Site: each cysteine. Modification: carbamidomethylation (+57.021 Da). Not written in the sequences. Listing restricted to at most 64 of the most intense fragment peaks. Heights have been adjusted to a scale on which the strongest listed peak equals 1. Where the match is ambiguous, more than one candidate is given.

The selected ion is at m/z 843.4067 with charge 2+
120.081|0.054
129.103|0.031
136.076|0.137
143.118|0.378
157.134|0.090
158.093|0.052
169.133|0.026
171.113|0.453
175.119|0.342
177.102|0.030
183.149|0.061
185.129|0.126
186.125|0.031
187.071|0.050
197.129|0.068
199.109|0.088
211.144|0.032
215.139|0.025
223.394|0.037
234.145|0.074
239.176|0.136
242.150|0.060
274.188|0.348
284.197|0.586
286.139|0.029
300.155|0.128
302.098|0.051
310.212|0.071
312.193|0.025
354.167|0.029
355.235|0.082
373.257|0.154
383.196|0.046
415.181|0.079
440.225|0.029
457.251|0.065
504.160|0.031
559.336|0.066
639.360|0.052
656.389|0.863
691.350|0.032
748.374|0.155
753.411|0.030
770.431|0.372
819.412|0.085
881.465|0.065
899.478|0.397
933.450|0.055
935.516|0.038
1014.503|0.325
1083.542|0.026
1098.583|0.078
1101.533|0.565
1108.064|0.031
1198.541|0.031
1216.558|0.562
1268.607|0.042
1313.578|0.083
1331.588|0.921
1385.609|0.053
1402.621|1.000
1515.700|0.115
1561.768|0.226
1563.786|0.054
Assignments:
  175.119 y1
  274.188 y2
  373.257 y3
  559.336 y4
  656.389 y5
  770.431 y6
  899.478 y7
  1014.503 y8
  1101.533 y9
  1216.558 y10
  1331.588 y11
  1402.621 y12
  1515.700 y13
  171.113 b2
  284.197 b3
  355.235 b4
  1313.578 b12
  158.093 y1-NH3
  639.360 y5-NH3
  753.411 y6-NH3
  881.465 y7-H2O
  1198.541 y10-H2O
  1385.609 y12-NH3
  143.118 a2
  157.134 int(IA-CO)
  185.129 int(IA)
  187.071 int(AD)
  300.155 int(IAD)
  302.098 int(ADD)
  415.181 int(IADD)
Proposed sequence: GIIADDSDENPWVVR (confidence 0.99)
Calculated mass: 1684.8057 Da | Mass error: -4.0 ppm

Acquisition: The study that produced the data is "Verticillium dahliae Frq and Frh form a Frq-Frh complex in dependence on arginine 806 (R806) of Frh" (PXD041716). Organism: Verticillium dahliae JR2. Conditions of this sample: strain: JR2; material: mycelium; medium: simulated xylem medium; time: 2 days; extract: GFP pull-down eluate. The protease here was trypsin. Note that the instrument was Q Exactive HF. Processing: isotope clusters collapsed and converted to charge 1; other peaks left as measured.